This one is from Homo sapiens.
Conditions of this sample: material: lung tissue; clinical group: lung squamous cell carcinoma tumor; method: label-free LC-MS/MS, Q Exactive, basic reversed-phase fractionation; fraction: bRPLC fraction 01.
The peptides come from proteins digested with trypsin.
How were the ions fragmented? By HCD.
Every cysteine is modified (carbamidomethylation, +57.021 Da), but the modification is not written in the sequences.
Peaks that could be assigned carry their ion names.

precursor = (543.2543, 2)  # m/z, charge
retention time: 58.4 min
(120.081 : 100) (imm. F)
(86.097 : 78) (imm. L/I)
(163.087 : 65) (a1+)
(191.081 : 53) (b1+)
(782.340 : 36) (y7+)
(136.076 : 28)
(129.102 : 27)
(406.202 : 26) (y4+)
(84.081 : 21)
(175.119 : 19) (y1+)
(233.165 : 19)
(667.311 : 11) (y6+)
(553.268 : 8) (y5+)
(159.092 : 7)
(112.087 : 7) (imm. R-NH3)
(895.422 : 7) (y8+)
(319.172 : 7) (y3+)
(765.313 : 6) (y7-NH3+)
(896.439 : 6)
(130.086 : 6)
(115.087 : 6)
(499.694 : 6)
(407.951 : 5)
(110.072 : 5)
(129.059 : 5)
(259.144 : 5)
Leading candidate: [Carbamyl]-FLDNFSSGR
Chance of being right: 99%
Chemical formula: C47H68N14O16
Theoretical neutral mass: 1084.4938 Da
Matched intensity: 74%
Protein match: Phosphopantothenate--cysteine ligase (PPCS, Q9HAB8)
Protein positions: 56-64
Neutral mass: 1084.494 Da